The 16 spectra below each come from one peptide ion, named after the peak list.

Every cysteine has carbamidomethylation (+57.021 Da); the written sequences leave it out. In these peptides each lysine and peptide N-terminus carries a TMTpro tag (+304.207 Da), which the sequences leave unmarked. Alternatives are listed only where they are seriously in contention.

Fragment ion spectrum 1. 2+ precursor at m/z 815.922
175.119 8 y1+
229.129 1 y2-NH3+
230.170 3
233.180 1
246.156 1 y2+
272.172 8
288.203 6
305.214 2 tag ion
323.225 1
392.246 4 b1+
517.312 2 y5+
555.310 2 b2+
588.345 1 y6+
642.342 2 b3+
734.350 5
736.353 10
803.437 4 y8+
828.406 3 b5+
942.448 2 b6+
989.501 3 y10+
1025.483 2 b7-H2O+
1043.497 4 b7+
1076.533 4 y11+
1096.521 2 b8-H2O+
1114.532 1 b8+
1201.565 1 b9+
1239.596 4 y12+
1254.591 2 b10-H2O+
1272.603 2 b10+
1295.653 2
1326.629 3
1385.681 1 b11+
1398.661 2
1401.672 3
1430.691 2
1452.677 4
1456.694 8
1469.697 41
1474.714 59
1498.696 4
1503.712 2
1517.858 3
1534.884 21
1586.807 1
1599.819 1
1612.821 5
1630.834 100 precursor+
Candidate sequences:
- SYSGENTASAIAR (prob. 0.99)
Mods: only the fixed ones
Elemental formula: C62[13C]7H112N18[15N]2O25
Monoisotopic mass: 1629.8283 Da
Share of listed intensity explained: 44%
Protein: Focadhesin isoform X1 (FOCAD, A0A9F5IT99)

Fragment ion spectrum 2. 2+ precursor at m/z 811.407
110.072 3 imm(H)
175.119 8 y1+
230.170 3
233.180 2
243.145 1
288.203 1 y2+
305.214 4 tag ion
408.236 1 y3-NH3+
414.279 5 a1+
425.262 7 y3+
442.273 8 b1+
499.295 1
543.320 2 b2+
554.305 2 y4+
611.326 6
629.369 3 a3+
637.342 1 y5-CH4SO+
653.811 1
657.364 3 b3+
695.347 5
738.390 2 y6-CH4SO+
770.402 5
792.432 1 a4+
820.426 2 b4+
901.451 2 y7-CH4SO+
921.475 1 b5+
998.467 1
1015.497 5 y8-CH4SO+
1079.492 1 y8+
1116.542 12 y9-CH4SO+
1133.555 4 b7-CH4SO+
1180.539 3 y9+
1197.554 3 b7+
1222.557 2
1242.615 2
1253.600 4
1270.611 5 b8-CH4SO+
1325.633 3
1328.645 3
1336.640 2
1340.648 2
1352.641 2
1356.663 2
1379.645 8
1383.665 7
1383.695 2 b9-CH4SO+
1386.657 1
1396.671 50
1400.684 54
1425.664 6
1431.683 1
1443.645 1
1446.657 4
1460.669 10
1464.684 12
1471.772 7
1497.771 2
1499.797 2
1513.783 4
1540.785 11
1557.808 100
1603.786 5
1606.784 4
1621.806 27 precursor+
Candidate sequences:
- HTNYTM[Oxidation]EHIR (prob. 0.90)
Mods: oxidation on M6
Elemental formula: C63[13C]7H109N19[15N]2O21S
Monoisotopic mass: 1620.8003 Da
Share of listed intensity explained: 26%

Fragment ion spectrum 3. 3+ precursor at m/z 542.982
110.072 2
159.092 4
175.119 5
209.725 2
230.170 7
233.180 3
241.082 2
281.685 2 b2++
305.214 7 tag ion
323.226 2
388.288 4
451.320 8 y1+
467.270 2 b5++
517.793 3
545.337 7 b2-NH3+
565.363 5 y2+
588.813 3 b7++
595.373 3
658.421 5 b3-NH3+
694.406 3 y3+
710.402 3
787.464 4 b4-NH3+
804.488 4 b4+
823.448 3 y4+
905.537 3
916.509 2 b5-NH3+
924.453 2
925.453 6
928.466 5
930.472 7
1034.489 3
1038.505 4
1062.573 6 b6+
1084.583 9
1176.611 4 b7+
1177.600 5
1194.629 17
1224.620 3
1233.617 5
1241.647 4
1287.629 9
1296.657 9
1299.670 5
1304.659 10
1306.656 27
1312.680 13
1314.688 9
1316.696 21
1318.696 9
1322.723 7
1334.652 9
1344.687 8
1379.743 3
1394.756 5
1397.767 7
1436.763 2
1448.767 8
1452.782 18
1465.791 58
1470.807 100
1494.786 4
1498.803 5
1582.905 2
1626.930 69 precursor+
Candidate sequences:
- TRIEEENK (prob. 0.90)
Mods: only the fixed ones
Elemental formula: C57[13C]14H121N15[15N]4O23
Monoisotopic mass: 1625.9234 Da
Share of listed intensity explained: 23%
Protein: Plectin isoform X1 (LOC103048428, A0A9F3QTW4)

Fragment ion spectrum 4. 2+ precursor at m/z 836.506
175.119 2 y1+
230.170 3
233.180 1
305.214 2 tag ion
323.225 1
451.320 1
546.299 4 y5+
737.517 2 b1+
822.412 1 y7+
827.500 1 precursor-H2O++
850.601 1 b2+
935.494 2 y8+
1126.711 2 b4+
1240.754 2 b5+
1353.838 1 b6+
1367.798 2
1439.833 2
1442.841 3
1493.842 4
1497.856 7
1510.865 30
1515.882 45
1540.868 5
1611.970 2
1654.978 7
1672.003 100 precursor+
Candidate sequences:
- KLFENLSGR (prob. 0.90)
Mods: only the fixed ones
Elemental formula: C63[13C]14H128N16[15N]4O20
Monoisotopic mass: 1670.9965 Da
Share of listed intensity explained: 52%
Protein: ATP-dependent 6-phosphofructokinase (PFKP, A0A9F2PLJ8)

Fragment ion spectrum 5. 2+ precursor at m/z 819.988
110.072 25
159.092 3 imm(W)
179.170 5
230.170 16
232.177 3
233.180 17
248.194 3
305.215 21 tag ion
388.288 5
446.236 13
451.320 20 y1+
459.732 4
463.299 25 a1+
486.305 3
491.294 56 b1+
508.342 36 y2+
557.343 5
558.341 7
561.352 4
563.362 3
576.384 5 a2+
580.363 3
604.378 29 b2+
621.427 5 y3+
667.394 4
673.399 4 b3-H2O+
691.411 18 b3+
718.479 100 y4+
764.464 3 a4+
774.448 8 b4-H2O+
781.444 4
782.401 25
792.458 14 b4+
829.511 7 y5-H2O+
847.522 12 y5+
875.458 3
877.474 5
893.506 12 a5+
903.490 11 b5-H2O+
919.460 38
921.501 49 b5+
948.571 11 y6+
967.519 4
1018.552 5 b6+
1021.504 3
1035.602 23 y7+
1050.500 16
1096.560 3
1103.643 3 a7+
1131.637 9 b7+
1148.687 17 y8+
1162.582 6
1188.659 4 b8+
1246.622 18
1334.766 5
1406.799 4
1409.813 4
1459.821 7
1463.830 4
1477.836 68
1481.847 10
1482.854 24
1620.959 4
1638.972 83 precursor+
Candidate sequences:
- WLSTEPLGK (prob. 0.99)
Mods: only the fixed ones
Elemental formula: C64[13C]14H125N13[15N]4O20
Monoisotopic mass: 1637.9638 Da
Share of listed intensity explained: 61%
Protein: Nestin (NES, A0A9F2R6X5)

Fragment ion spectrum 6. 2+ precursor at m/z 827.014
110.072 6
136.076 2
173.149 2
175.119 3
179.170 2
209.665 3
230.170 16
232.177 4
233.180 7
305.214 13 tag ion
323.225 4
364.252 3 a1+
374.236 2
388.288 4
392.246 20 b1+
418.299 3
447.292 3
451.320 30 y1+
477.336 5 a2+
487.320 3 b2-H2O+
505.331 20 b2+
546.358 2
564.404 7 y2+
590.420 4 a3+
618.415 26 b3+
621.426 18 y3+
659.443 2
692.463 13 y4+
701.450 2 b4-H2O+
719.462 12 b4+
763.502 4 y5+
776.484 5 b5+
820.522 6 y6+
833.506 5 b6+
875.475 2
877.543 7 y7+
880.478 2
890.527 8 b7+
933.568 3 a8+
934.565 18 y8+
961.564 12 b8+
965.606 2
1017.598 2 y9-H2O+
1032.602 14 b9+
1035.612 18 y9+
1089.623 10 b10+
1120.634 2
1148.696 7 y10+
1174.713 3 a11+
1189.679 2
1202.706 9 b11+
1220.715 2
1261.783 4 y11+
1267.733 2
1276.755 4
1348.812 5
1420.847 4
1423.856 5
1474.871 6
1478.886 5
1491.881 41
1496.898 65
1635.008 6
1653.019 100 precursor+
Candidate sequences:
- SLLTGGGAAGLK (prob. 0.99)
Mods: only the fixed ones
Elemental formula: C61[13C]14H131N15[15N]4O21
Monoisotopic mass: 1652.0118 Da
Share of listed intensity explained: 65%
Protein: KN motif and ankyrin repeat domain-containing protein 3-like (LOC103063685, A0A9F5J136)

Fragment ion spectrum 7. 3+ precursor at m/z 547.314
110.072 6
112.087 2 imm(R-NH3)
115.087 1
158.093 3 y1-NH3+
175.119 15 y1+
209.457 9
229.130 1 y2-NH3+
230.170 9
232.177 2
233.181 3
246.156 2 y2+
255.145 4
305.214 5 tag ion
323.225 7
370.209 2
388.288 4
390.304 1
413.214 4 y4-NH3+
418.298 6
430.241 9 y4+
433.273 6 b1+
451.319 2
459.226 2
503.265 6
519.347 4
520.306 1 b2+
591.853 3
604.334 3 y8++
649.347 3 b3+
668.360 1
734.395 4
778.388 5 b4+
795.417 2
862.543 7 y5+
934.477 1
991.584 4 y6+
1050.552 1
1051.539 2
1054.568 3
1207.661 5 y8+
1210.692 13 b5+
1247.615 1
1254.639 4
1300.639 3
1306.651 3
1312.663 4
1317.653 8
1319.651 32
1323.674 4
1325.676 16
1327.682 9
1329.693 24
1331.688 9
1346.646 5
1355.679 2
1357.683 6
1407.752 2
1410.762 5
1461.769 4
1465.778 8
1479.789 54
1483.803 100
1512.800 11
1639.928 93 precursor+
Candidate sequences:
- QSEEKPSAR (prob. 0.90)
Mods: only the fixed ones
Elemental formula: C57[13C]14H120N16[15N]4O23
Monoisotopic mass: 1638.9186 Da
Share of listed intensity explained: 31%
Protein: non-specific serine/threonine protein kinase (SPEG, A0A9F5IYB1)

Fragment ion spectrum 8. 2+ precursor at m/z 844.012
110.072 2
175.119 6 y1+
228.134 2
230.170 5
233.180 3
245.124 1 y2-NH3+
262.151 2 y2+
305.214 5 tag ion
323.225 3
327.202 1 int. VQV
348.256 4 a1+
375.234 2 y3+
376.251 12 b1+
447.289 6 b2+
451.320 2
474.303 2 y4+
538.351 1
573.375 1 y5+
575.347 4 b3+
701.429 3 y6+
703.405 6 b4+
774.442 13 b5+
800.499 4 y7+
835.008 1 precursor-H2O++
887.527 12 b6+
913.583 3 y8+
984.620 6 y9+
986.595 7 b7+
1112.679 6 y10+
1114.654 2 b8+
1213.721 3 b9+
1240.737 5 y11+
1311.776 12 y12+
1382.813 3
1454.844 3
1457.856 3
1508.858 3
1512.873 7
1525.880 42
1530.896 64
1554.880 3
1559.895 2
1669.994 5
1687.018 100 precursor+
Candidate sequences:
- AAQQAIVQVVISR (prob. 0.99)
Mods: only the fixed ones
Elemental formula: C68[13C]7H132N20[15N]2O21
Monoisotopic mass: 1686.0113 Da
Share of listed intensity explained: 60%

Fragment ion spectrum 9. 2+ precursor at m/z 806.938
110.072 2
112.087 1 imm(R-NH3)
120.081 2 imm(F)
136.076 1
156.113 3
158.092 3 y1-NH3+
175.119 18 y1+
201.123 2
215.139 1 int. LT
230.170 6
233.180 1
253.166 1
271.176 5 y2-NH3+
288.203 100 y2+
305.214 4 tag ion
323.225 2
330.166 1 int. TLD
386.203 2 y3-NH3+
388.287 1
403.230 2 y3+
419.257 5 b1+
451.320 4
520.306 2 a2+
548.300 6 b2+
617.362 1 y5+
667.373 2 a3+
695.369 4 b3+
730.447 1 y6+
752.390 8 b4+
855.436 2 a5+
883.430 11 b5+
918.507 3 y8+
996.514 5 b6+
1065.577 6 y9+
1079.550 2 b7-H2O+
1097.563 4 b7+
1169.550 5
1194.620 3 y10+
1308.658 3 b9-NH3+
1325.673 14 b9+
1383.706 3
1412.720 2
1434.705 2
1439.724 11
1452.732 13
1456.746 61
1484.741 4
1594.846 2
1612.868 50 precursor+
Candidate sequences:
- NEFGMLTLDIR (prob. 0.99)
Mods: only the fixed ones
Elemental formula: C65[13C]7H118N16[15N]2O21S
Monoisotopic mass: 1611.8615 Da
Share of listed intensity explained: 68%
Protein: Myomesin-3 (MYOM3, A0A9F2N3M7)

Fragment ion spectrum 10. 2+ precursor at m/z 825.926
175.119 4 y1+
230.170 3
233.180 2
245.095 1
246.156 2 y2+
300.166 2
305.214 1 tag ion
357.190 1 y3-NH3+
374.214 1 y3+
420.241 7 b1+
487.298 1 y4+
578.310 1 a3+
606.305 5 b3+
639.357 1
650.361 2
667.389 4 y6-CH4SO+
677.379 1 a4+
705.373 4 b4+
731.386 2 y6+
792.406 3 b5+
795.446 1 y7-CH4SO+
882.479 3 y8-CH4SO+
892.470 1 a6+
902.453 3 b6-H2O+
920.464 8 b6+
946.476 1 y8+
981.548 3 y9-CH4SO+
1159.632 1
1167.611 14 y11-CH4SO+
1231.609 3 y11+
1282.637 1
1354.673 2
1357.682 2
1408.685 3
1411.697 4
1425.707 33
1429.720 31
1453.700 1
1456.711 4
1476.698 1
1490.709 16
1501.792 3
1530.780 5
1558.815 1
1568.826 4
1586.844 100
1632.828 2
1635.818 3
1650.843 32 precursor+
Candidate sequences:
- DGEVSQPM[Oxidation]IQAR (prob. 0.90)
Mods: oxidation on M8
Elemental formula: C62[13C]7H116N18[15N]2O24S
Monoisotopic mass: 1649.8368 Da
Share of listed intensity explained: 32%
Protein: Voltage-dependent L-type calcium channel subunit alpha (LOC103062045, A0A9F5II00)

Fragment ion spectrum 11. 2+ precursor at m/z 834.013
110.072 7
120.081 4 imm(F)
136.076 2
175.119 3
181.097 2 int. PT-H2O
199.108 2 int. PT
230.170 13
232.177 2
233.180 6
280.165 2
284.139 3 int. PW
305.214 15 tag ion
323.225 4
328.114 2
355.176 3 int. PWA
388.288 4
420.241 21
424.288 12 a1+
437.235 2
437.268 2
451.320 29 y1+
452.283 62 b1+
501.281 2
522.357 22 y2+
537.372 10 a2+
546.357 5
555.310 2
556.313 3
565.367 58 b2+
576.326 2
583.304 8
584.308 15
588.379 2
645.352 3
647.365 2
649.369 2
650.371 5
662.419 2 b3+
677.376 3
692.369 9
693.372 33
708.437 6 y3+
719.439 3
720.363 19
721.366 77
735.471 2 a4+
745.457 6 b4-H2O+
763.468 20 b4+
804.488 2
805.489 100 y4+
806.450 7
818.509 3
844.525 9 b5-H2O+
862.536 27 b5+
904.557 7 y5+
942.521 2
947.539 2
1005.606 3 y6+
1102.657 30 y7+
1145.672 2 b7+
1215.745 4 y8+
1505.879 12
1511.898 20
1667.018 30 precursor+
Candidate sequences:
- FLPTVPWAK (prob. 0.99)
Mods: only the fixed ones
Elemental formula: C70[13C]14H129N13[15N]4O17
Monoisotopic mass: 1666.0103 Da
Share of listed intensity explained: 60%
Protein: Probable serine carboxypeptidase CPVL (CPVL, A0A9F2WEX1)

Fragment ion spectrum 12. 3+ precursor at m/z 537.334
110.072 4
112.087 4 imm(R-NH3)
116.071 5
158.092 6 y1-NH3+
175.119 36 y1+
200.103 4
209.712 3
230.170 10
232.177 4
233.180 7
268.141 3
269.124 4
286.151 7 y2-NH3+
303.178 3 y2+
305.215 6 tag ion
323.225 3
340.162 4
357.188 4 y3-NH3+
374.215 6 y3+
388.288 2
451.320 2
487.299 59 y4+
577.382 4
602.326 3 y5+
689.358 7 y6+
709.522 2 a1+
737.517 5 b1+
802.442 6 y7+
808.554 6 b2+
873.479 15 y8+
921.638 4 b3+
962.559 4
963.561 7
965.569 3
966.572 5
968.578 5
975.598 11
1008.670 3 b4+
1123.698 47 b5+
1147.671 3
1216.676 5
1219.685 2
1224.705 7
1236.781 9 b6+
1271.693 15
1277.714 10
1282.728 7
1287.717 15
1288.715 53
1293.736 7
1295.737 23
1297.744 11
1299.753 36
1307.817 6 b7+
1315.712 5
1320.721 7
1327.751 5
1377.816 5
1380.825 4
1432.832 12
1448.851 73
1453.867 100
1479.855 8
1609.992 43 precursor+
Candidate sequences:
- KALSDIAQR (prob. 0.99)
Mods: only the fixed ones
Elemental formula: C58[13C]14H126N16[15N]4O20
Monoisotopic mass: 1608.9808 Da
Share of listed intensity explained: 36%
Protein: Fructose-bisphosphate aldolase (ALDOC, A0A9F2RCU9)

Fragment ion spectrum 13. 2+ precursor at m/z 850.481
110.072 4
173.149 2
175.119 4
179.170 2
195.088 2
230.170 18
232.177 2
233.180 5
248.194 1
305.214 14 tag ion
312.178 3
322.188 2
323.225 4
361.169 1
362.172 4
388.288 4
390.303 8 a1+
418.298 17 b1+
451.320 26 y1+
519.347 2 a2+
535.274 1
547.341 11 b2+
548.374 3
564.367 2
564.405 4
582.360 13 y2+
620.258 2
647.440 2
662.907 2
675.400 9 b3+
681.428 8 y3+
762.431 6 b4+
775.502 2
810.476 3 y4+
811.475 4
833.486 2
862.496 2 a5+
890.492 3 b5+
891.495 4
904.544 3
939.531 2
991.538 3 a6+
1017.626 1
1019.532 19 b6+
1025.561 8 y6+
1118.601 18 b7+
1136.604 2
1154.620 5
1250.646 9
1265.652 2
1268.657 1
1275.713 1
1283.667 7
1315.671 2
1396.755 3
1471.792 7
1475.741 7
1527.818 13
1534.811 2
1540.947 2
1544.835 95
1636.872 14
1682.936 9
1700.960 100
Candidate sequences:
- LEQSQEVMK (prob. 0.99)
Mods: only the fixed ones
Elemental formula: C61[13C]14H128N14[15N]4O23S
Monoisotopic mass: 1698.9472 Da
Share of listed intensity explained: 31%
Protein: Beta-taxilin (TXLNB, A0A9F2NPW8)

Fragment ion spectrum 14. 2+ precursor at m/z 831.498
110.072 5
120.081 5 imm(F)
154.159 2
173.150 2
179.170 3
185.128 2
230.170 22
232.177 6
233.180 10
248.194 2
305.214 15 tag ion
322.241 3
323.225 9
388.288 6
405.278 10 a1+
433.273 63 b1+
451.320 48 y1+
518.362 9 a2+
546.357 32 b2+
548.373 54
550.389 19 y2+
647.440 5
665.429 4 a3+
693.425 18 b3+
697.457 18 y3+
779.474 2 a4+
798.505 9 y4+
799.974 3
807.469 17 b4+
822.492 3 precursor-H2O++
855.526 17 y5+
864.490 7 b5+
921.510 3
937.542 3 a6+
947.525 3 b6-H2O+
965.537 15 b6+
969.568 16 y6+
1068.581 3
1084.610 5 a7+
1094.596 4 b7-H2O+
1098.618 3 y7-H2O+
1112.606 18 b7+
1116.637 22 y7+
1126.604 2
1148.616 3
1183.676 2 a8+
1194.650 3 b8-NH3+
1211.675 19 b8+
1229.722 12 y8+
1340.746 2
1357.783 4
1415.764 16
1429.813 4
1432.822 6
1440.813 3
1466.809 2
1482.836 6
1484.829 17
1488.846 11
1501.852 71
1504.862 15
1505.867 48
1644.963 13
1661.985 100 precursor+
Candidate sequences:
- QIFNGTFVK (prob. 0.99)
Mods: only the fixed ones
Elemental formula: C66[13C]14H126N14[15N]4O19
Monoisotopic mass: 1660.9798 Da
Share of listed intensity explained: 59%
Protein: Large ribosomal subunit protein uL30 (RPL7, A0A9F2NHL4)

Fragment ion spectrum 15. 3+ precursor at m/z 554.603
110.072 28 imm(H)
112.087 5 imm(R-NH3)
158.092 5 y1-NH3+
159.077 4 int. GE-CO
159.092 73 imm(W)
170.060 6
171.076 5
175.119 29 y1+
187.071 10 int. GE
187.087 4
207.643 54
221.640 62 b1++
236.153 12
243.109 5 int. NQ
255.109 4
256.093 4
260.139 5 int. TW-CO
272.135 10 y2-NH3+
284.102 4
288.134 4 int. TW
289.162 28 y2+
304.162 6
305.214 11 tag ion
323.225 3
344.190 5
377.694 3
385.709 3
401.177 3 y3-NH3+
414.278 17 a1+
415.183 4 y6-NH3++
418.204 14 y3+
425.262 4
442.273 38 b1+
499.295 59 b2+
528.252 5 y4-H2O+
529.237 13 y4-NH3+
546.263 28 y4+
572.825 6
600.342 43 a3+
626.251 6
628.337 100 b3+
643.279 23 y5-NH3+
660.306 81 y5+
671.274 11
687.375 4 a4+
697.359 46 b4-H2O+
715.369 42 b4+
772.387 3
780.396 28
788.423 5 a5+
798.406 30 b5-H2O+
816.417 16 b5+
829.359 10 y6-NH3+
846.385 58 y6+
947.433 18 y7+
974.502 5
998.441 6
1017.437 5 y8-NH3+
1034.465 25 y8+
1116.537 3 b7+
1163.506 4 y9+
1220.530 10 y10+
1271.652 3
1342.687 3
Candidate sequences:
- HGESTWNQENR (prob. 0.99)
Mods: only the fixed ones
Elemental formula: C63[13C]7H105N21[15N]2O24
Monoisotopic mass: 1660.7878 Da
Share of listed intensity explained: 84%
Protein: Phosphoglycerate mutase (PGAM2, A0A9F2MVB1)

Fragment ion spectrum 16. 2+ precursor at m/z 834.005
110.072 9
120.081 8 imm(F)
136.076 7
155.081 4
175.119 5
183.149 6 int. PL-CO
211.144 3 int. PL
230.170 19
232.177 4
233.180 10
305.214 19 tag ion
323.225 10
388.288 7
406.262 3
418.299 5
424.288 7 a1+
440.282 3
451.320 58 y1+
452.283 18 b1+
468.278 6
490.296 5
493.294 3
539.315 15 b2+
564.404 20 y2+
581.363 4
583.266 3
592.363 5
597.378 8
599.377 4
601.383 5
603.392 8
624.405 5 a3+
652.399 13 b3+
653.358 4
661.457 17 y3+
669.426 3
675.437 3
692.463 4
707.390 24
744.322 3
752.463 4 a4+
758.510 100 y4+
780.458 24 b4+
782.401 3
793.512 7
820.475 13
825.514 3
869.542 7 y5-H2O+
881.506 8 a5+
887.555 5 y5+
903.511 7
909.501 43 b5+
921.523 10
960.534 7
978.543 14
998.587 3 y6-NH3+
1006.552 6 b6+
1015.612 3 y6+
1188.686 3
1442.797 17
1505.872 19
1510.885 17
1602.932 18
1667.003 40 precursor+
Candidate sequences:
- FSLQEPPLK (prob. 0.99)
Mods: only the fixed ones
Elemental formula: C66[13C]14H129N13[15N]4O20
Monoisotopic mass: 1665.9951 Da
Share of listed intensity explained: 58%
Protein: UDP-glucose 6-dehydrogenase (UGDH, A0A9F2PMU1)

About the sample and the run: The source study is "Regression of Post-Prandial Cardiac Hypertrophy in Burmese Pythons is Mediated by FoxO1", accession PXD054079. Species: Python bivittatus. Digestion: trypsin. The data come from Q Exactive HF-X. The peak lists were processed by MaxQuant, which moves fragments of known charge to their 1+ m/z.